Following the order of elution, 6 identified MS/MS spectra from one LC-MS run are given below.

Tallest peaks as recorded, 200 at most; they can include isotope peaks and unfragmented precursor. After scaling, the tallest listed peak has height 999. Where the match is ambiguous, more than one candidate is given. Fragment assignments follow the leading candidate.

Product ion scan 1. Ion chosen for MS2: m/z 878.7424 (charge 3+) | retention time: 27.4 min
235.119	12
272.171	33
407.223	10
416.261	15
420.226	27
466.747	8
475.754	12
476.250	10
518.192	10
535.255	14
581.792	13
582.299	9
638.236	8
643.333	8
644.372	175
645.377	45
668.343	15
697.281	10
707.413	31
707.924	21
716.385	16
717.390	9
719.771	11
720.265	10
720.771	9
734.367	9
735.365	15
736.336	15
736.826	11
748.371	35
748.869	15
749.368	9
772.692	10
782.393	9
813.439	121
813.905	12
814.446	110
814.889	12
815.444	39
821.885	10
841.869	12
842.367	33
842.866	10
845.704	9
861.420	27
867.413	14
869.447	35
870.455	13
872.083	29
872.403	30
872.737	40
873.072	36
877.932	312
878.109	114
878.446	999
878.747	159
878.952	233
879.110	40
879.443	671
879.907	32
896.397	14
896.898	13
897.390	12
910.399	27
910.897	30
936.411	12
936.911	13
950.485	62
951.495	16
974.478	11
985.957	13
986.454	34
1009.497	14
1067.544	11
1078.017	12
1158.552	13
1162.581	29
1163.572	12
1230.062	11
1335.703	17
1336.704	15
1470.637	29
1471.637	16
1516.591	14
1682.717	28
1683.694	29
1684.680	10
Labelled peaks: y4 416.261, y6 716.385, y7 813.439, y7^2+ 407.223, y8 950.485, y8^2+ 475.754, y10 1162.581, y10^2+ 581.792, y15^2+ 867.413, y18^2+ 1009.497, y19^2+ 1078.017, b13 1470.637, b15 1682.717, b15^2+ 841.869, b16^2+ 910.399, precursor-H2O^3+ 872.083, precursor-NH3^3+ 872.403, y10^2+ isotope 582.299, y6 isotope 717.390, y7 isotope 814.446, y7 2nd isotope 815.444, b15^2+ isotope 842.367, b15^2+ 2nd isotope 842.866, precursor-NH3^3+ isotope 872.737, precursor-NH3^3+ 2nd isotope 873.072, b16^2+ isotope 910.897, y8 isotope 951.495, b13 isotope 1471.637
Top candidate: VSMC(cam)HAGRPWSSNPDHPHYVAAR with an M+2 precursor
Confidence: 0.90

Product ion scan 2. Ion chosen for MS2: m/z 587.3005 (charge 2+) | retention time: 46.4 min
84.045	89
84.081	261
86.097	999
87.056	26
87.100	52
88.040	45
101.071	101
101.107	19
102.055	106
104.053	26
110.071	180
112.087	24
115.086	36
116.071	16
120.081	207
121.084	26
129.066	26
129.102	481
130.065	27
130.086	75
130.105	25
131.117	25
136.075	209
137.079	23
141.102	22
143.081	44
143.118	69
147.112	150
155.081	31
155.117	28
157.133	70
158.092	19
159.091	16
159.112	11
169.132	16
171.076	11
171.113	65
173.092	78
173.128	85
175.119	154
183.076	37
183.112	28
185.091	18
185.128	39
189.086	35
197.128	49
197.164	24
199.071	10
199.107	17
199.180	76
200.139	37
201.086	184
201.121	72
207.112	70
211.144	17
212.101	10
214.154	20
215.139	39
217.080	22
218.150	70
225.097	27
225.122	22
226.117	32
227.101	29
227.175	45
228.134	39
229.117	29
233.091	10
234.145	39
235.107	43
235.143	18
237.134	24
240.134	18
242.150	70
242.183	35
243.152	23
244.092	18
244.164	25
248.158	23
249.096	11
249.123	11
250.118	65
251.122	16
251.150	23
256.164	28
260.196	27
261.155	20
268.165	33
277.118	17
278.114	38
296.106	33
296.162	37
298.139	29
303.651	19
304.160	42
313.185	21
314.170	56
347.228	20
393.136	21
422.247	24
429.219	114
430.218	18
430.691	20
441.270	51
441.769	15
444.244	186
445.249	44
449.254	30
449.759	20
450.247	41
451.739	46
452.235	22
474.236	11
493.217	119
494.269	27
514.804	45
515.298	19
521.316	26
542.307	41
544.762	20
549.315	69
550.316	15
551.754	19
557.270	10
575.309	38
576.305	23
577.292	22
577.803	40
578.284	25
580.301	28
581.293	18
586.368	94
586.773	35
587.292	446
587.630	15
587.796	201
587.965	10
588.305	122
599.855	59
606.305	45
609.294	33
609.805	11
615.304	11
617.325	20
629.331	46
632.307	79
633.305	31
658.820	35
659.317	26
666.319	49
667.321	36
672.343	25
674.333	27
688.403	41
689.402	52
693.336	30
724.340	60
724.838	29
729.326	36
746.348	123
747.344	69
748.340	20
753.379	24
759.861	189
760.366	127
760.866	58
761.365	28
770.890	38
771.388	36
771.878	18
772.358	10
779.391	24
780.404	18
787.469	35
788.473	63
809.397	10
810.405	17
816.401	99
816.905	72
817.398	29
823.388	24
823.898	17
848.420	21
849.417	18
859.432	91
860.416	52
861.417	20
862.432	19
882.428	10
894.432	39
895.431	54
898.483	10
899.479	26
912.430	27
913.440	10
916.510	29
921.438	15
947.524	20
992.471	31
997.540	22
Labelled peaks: y1 147.112, y2 218.150, y4 444.244, y6 632.307, y7 746.348, y8 859.432, b2 201.086, b3 314.170, y1-H2O 129.102, y1-NH3 130.086, y2-H2O 200.139, y2-NH3 201.121, y5-H2O 557.270, y7-NH3 729.326, b2-H2O 183.076, b3-H2O 296.162, b6-NH3 581.293, a1 102.055, a2 173.092, precursor-NH3^2+ 578.284, internal PEA 298.139, immonium E-H2O 84.045, immonium K-NH3 84.081, immonium L/I 86.097, immonium N 87.056, immonium K 101.107, immonium M 104.053, immonium L/I isotope 87.100, y1-H2O isotope 130.105, y4 isotope 445.249, y6 isotope 633.305
Top candidate: EAILNGMPEAK with an M+1 precursor
Confidence: 0.99

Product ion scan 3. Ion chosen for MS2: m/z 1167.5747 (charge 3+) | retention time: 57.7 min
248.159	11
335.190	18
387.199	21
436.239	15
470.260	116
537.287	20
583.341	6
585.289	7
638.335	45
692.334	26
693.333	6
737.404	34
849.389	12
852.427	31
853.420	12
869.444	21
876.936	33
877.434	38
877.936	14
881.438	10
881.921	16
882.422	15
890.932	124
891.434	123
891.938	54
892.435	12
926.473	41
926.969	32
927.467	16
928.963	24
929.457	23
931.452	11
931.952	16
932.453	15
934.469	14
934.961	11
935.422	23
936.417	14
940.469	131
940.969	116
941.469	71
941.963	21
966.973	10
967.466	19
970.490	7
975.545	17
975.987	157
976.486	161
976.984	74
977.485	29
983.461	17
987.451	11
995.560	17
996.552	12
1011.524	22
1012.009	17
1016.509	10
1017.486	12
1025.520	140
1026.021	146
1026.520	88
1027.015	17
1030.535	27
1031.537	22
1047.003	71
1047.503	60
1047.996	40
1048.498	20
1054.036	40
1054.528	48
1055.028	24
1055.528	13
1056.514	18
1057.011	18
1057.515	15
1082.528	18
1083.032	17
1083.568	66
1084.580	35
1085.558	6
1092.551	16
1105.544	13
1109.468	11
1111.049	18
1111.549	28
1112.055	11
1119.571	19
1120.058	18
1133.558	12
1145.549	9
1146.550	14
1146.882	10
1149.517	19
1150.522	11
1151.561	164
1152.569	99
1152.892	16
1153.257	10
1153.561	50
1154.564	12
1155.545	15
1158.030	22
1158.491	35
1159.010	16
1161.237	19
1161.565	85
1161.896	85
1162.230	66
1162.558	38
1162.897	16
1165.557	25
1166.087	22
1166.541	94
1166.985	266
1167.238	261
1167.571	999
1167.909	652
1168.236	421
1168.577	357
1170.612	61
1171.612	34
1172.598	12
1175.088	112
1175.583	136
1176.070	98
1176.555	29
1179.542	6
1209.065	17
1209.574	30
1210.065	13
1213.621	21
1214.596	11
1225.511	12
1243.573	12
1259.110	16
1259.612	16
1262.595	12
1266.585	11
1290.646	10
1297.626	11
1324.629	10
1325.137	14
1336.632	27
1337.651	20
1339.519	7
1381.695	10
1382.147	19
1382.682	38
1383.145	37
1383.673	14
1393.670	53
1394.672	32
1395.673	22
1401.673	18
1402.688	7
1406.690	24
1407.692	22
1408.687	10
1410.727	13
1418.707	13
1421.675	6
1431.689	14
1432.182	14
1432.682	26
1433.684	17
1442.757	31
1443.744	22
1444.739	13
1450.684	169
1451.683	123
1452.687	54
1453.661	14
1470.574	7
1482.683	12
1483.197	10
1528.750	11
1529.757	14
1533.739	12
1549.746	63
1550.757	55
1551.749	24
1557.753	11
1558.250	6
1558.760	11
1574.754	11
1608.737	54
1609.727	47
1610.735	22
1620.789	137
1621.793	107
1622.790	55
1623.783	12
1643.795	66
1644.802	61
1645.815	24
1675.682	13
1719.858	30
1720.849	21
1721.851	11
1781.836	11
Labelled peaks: y2 248.159, y3 335.190, y4 436.239, y5 537.287, y6 638.335, y7 737.404, y8 852.427, y9 983.461, y11 1151.561, y13 1336.632, y14 1393.670, y15 1450.684, y16 1549.746, y17 1620.789, y18 1719.858, y19^2+ 928.963, y23^2+ 1165.557, y24^2+ 1209.065, b3 387.199, b8 869.444, b9 970.490, b10 1083.568, b11 1170.612, b13 1381.695, b14 1528.750, b15 1643.795, b16^2+ 890.932, b17^2+ 940.469, b18^2+ 975.987, b19^2+ 1025.520, b20^2+ 1054.036, b21^2+ 1082.528, b22^2+ 1111.049, b23^2+ 1175.088, b25^2+ 1259.110, b26^2+ 1324.629, b27^2+ 1382.147, b28^2+ 1431.689, y11-H2O 1133.558, y12-NH3 1262.595, y15-H2O 1432.682, b16-H2O^2+ 881.921, b17-H2O^2+ 931.452, b17-NH3^2+ 931.952, b18-H2O^2+ 966.973, b18-NH3^2+ 967.466, b19-H2O^2+ 1016.509, b24-H2O^2+ 1214.596, b31-NH3^2+ 1574.754, precursor-H2O^3+ 1161.237, precursor-NH3^3+ 1161.565, precursor^3+ 1167.238, b16-H2O^2+ isotope 882.422, b16^2+ isotope 891.434, b16^2+ 2nd isotope 891.938, b16^2+ 3rd isotope 892.435, y19^2+ isotope 929.457, b17-NH3^2+ isotope 932.453, b17^2+ isotope 940.969, b17^2+ 2nd isotope 941.469, b17^2+ 3rd isotope 941.963, b18^2+ isotope 976.486, b18^2+ 2nd isotope 976.984, b18^2+ 3rd isotope 977.485, b19^2+ isotope 1026.021, b19^2+ 2nd isotope 1026.520, b19^2+ 3rd isotope 1027.015, b20^2+ isotope 1054.528, b20^2+ 2nd isotope 1055.028, b20^2+ 3rd isotope 1055.528, b21^2+ isotope 1083.032, b10 isotope 1084.580, b22^2+ isotope 1111.549, b22^2+ 2nd isotope 1112.055, y11 isotope 1152.569, precursor-NH3^3+ isotope 1161.896, precursor-NH3^3+ 2nd isotope 1162.230, precursor-NH3^3+ 3rd isotope 1162.558, precursor^3+ isotope 1167.571, precursor^3+ 2nd isotope 1167.909, precursor^3+ 3rd isotope 1168.236, b11 isotope 1171.612, b23^2+ isotope 1175.583, y24^2+ isotope 1209.574, b25^2+ isotope 1259.612, b26^2+ isotope 1325.137, y14 isotope 1394.672, y14 2nd isotope 1395.673, b28^2+ isotope 1432.182, y15-H2O isotope 1433.684, y15 isotope 1451.683, y15 2nd isotope 1452.687, b14 isotope 1529.757, y16 isotope 1550.757, y16 2nd isotope 1551.749, y17 isotope 1621.793, y17 2nd isotope 1622.790, y17 3rd isotope 1623.783, b15 isotope 1644.802, b15 2nd isotope 1645.815, y18 isotope 1720.849, y18 2nd isotope 1721.851
Top candidate: TERPINSATISPNFDHVAVGGGQPAMDVTTTSTK with an M+1 precursor
Confidence: 0.99

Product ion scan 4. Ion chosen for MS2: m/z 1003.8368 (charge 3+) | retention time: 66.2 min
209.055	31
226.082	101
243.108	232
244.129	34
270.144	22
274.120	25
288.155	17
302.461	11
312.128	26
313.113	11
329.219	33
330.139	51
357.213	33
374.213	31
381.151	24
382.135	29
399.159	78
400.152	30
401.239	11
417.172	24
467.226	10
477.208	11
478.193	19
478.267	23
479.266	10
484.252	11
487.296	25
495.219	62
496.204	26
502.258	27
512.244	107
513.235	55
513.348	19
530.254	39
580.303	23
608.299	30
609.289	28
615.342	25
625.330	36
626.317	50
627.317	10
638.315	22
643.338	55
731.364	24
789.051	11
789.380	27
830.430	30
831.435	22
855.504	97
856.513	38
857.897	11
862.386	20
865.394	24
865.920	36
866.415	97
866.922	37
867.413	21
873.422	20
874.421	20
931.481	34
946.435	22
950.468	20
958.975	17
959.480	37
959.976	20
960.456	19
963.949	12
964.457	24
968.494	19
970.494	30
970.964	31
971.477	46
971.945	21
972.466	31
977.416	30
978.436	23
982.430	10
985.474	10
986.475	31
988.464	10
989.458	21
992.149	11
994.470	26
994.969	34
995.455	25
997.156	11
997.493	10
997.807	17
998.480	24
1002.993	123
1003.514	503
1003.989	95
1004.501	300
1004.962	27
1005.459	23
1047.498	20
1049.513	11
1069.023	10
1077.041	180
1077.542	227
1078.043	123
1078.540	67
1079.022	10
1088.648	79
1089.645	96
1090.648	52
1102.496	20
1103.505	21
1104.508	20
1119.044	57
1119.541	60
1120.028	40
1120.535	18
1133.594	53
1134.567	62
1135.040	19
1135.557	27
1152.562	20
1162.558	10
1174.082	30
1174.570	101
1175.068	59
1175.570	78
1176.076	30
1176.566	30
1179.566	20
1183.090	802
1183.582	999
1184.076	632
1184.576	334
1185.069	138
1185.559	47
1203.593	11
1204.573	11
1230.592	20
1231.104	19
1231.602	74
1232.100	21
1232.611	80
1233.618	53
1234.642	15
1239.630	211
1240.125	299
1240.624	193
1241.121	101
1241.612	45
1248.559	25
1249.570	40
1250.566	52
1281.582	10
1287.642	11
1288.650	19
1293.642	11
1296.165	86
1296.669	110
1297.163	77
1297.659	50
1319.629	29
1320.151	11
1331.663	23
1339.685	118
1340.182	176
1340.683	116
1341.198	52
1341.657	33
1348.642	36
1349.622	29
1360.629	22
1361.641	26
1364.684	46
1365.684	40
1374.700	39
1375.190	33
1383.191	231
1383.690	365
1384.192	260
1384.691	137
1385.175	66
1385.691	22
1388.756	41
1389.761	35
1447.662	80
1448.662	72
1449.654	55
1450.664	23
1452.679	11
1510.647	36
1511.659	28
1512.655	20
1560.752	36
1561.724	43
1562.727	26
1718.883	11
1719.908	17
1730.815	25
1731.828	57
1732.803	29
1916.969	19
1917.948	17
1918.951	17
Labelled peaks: y4 513.348, y7 855.504, y9 1133.594, y12 1388.756, y14^2+ 830.430, y18^2+ 1077.041, y19^2+ 1134.567, y20^2+ 1183.090, y21^2+ 1239.630, y22^2+ 1296.165, y23^2+ 1339.685, y24^2+ 1383.191, b2 243.108, b3 330.139, b4 417.172, b5 530.254, b6 643.338, b12 1348.642, y20-H2O^2+ 1174.082, y22-NH3^2+ 1287.642, y24-NH3^2+ 1374.700, b2-NH3 226.082, b3-H2O 312.128, b3-NH3 313.113, b4-H2O 399.159, b4-NH3 400.152, b5-H2O 512.244, b5-NH3 513.235, b6-H2O 625.330, b6-NH3 626.317, b21-H2O^2+ 1174.570, a5 502.258, a6 615.342, precursor-H2O^3+ 997.156, internal SSL-H2O 270.144, internal SSL 288.155, internal SSLL 401.239, b6-NH3 isotope 627.317, y7 isotope 856.513, precursor-H2O^3+ isotope 997.493, y18^2+ isotope 1077.542, y18^2+ 2nd isotope 1078.043, y18^2+ 3rd isotope 1078.540, b21-H2O^2+ isotope 1175.068, b21-H2O^2+ 2nd isotope 1175.570, b21-H2O^2+ 3rd isotope 1176.076, y20^2+ isotope 1183.582, y20^2+ 2nd isotope 1184.076, y20^2+ 3rd isotope 1184.576, y21^2+ isotope 1240.125, y21^2+ 2nd isotope 1240.624, y21^2+ 3rd isotope 1241.121, y22^2+ isotope 1296.669, y22^2+ 2nd isotope 1297.163, y22^2+ 3rd isotope 1297.659, y23^2+ isotope 1340.182, y23^2+ 2nd isotope 1340.683, y24^2+ isotope 1383.690, y24^2+ 2nd isotope 1384.192, y24^2+ 3rd isotope 1384.691, y12 isotope 1389.761
Top candidate: NQSSLLPDGC(cam)YIRDGVVYDVNERPLK with an M+2 precursor
Confidence: 0.90

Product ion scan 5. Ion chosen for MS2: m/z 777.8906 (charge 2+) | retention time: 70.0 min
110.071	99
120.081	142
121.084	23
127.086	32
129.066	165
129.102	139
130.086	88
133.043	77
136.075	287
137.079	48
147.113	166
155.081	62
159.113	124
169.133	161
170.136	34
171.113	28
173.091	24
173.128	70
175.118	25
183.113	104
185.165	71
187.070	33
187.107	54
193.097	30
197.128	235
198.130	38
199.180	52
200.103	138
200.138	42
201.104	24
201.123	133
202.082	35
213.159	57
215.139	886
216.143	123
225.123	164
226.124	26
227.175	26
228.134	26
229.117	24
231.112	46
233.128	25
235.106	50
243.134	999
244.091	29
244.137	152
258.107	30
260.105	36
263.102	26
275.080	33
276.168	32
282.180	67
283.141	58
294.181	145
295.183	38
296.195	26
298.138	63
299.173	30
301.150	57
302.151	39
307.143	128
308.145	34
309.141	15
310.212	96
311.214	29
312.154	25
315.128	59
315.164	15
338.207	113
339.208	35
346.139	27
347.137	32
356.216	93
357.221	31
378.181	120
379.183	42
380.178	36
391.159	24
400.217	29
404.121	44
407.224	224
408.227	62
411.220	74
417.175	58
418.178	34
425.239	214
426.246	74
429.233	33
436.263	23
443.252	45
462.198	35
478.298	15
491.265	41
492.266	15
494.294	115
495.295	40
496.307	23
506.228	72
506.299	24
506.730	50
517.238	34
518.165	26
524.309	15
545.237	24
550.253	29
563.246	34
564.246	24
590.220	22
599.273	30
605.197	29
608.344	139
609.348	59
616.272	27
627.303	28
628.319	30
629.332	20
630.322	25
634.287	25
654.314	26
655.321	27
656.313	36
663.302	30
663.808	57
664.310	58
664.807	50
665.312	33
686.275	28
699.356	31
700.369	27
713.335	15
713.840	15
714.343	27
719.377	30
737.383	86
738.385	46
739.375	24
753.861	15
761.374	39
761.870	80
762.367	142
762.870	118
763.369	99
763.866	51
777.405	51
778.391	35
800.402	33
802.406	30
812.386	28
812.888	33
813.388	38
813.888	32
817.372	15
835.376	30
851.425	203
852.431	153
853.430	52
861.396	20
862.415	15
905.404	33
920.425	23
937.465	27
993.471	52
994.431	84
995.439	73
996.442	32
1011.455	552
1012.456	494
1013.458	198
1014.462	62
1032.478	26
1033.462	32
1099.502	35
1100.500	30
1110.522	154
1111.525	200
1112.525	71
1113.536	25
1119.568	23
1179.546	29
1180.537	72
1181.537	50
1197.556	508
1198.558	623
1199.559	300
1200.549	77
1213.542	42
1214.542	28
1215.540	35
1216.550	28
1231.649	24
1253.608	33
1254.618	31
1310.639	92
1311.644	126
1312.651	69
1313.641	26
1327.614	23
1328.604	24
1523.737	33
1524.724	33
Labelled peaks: y1 147.113, y2 294.181, y4 494.294, y5 608.344, y6 737.383, y7 851.425, y8 1011.455, y8^2+ 506.228, y9 1110.522, y10 1197.556, y11 1310.639, b2 243.134, b3 356.216, b4 443.252, y1-H2O 129.102, y1-NH3 130.086, y2-H2O 276.168, y6-H2O 719.377, y8-NH3 994.431, y10-H2O 1179.546, y10-NH3 1180.537, b2-H2O 225.123, b3-H2O 338.207, b4-H2O 425.239, b5-H2O 524.309, a2 215.139, internal SV-CO 159.113, internal IS-CO 173.128, internal IS-H2O 183.113, internal SV 187.107, internal LI-CO 199.180, internal IS 201.123, internal NS 202.082, internal LI 227.175, internal NE 244.091, internal VC(cam) 260.105, internal C(cam)N 275.080, internal NSL 315.164, internal SVC(cam) 347.137, internal C(cam)NE 404.121, internal C(cam)NEN 518.165, immonium F 120.081, immonium C(cam) 133.043, immonium F isotope 121.084, a2 isotope 216.143, b2-H2O isotope 226.124, b2 isotope 244.137, y2 isotope 295.183, b3-H2O isotope 339.208, b3 isotope 357.221, b4-H2O isotope 426.246, y4 isotope 495.295, y8^2+ isotope 506.730, y5 isotope 609.348, y6 isotope 738.385, y7 isotope 852.431, y7 2nd isotope 853.430, y8-NH3 isotope 995.439, y8-NH3 2nd isotope 996.442, y8 isotope 1012.456, y8 2nd isotope 1013.458, y8 3rd isotope 1014.462, y9 isotope 1111.525, y9 2nd isotope 1112.525, y9 3rd isotope 1113.536, y10-NH3 isotope 1181.537, y10 isotope 1198.558, y10 2nd isotope 1199.559, y11 isotope 1311.644, y11 2nd isotope 1312.651
Top candidate: ELISVC(cam)NENSLFK with an M+2 precursor
Confidence: 0.99

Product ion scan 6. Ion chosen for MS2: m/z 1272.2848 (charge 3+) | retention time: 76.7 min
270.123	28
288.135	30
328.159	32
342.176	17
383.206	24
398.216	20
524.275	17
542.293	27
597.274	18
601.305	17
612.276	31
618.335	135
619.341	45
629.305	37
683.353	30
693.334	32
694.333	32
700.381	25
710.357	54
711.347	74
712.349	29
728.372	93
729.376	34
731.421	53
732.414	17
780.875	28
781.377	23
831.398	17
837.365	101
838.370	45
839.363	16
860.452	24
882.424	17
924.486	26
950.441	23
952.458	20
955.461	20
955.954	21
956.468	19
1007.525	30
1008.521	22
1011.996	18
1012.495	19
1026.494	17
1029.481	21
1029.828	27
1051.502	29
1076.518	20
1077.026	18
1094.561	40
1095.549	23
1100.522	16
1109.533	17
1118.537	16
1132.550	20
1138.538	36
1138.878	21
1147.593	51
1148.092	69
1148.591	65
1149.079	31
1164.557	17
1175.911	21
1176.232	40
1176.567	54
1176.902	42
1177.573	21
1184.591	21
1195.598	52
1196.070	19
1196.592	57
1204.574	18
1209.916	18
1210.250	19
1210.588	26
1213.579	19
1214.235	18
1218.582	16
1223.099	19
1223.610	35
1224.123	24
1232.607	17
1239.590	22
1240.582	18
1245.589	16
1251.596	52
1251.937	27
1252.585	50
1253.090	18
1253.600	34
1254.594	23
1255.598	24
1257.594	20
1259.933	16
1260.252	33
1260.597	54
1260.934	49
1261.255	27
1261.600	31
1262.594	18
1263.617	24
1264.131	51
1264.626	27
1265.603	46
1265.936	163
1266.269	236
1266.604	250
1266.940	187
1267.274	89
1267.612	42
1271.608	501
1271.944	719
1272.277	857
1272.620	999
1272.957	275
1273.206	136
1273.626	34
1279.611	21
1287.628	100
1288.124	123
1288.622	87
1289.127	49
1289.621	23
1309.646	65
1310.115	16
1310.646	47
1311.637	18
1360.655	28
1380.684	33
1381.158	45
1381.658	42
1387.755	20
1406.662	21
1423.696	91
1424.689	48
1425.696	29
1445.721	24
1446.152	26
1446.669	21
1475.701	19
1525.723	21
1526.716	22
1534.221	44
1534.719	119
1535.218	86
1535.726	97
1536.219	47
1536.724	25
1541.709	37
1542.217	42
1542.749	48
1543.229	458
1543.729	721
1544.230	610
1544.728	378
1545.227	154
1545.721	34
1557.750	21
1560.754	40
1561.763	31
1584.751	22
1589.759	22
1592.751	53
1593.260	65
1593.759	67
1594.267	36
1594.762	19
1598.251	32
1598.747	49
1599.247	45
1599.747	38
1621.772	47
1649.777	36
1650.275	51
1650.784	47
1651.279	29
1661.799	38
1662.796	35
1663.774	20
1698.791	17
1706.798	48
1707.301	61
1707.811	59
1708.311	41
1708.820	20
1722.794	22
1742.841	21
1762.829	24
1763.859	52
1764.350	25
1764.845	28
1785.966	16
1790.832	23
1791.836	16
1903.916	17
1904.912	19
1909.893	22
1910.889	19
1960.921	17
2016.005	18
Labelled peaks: y5 618.335, y6 731.421, y7 860.452, y8 1007.525, y9 1094.561, y10 1195.598, y11 1309.646, y12 1423.696, y13 1560.754, y13^2+ 780.875, y15 1762.829, y16 1909.893, y16^2+ 955.461, y17^2+ 1011.996, y20^2+ 1223.099, y21^2+ 1287.628, y23^2+ 1380.684, y26^2+ 1543.229, y27^2+ 1592.751, y28^2+ 1649.777, y29^2+ 1706.798, b2 288.135, b5 629.305, b6 728.372, b8 924.486, b11 1239.590, b14 1661.799, b14^2+ 831.398, b15 1790.832, b16 1903.916, b16^2+ 952.458, b18^2+ 1076.518, b26^2+ 1541.709, b27^2+ 1598.251, y5-NH3 601.305, y12-NH3 1406.662, y13-H2O 1542.749, y26-H2O^2+ 1534.221, y26-NH3^2+ 1534.719, b2-H2O 270.123, b3-H2O 383.206, b5-NH3 612.276, b6-H2O 710.357, b6-NH3 711.347, b19-NH3^2+ 1118.537, b27-NH3^2+ 1589.759, precursor-H2O^3+ 1265.603, precursor-NH3^3+ 1265.936, precursor^3+ 1271.608, internal NNV 328.159, internal INN 342.176, y5 isotope 619.341, b6-NH3 isotope 712.349, b6 isotope 729.376, y13^2+ isotope 781.377, y16^2+ isotope 955.954, y8 isotope 1008.521, y17^2+ isotope 1012.495, b18^2+ isotope 1077.026, y10 isotope 1196.592, y20^2+ isotope 1223.610, y20^2+ 2nd isotope 1224.123, precursor-NH3^3+ isotope 1266.269, precursor-NH3^3+ 2nd isotope 1266.604, precursor-NH3^3+ 3rd isotope 1266.940, precursor^3+ isotope 1271.944, precursor^3+ 2nd isotope 1272.277, precursor^3+ 3rd isotope 1272.620, y21^2+ isotope 1288.124, y21^2+ 2nd isotope 1288.622, y21^2+ 3rd isotope 1289.127, y11 isotope 1310.646, y12 isotope 1424.689, y12 2nd isotope 1425.696, y26-NH3^2+ isotope 1535.218, y26-NH3^2+ 2nd isotope 1535.726, y26-NH3^2+ 3rd isotope 1536.219, b26^2+ isotope 1542.217, y26^2+ isotope 1543.729, y26^2+ 2nd isotope 1544.230, y26^2+ 3rd isotope 1544.728, y13 isotope 1561.763, y27^2+ isotope 1593.260, y27^2+ 2nd isotope 1593.759, y27^2+ 3rd isotope 1594.267, b27^2+ isotope 1598.747, b27^2+ 2nd isotope 1599.247, b27^2+ 3rd isotope 1599.747, y28^2+ isotope 1650.275, y28^2+ 2nd isotope 1650.784, y28^2+ 3rd isotope 1651.279, b14 isotope 1662.796, y29^2+ isotope 1707.301, y29^2+ 2nd isotope 1707.811, y29^2+ 3rd isotope 1708.311, b15 isotope 1791.836, b16 isotope 1904.912, y16 isotope 1910.889
Top candidate: WTINNVPVEADERHEIFTTHNNTSFEIPFAQR with an M+2 precursor
Confidence: 0.99

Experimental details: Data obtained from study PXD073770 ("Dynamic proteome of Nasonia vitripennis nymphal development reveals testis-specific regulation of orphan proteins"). Source organism: Nasonia vitripennis. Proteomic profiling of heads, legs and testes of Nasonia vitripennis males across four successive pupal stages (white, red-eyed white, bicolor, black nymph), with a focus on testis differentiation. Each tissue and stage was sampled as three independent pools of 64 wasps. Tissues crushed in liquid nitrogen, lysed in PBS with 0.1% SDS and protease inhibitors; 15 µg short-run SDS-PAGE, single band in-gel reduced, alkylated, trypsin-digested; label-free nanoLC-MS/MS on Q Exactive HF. Peptides were generated by digestion with trypsin. Acquisition was done on Q Exactive HF.